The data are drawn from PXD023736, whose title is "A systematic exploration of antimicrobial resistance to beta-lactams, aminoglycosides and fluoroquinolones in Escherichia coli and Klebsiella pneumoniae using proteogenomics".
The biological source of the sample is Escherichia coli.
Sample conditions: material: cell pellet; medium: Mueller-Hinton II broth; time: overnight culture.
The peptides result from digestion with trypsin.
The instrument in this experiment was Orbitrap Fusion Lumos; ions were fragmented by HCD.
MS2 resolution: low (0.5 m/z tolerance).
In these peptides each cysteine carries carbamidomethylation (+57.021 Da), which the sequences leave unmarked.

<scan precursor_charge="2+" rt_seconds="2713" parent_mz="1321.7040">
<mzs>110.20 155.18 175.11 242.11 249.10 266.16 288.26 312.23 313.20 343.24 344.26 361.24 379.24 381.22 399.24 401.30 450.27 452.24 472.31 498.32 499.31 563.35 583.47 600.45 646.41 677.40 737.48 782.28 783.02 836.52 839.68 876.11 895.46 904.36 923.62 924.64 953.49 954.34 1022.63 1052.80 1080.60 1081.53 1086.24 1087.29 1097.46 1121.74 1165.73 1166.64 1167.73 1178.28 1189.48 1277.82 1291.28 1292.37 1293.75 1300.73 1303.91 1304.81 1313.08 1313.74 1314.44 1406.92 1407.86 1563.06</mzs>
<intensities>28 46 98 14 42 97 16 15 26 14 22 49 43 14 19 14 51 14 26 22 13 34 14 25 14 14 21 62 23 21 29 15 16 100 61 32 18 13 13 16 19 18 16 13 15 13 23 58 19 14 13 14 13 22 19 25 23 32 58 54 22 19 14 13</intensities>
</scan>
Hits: {"HQLALTGDEDRLQLEWHQALLR": "90%"}
Modified residues: none; Molecular formula: C116H184N36O35; Cleavages seen: 17 of 21; Organism: Escherichia coli; Neutral mass: 2641.393 Da; Order not shown by the fragments: H1-Q2, T6-D8, L14-E15
Peak identities:
  175.11 y1
  288.26 y2
  401.30 y3
  472.31 y4
  600.45 y5
  737.48 y6
  923.62 y7
  1165.73 y9
  1293.75 y10
  1406.92 y11
  1563.06 y12
  782.28 y12^2+
  839.68 y13^2+
  904.36 y14^2+
  266.16 b2
  379.24 b3
  450.27 b4
  563.35 b5
  836.52 b8
  1080.60 b10
  1086.24 b18^2+
  1121.74 b19^2+
  1178.28 b20^2+
  583.47 y5-NH3
  249.10 b2-NH3
  361.24 b3-H2O
  646.41 b6-H2O
  1313.08 parent-H2O^2+
  924.64 y7 iso1
  1407.86 y11 iso1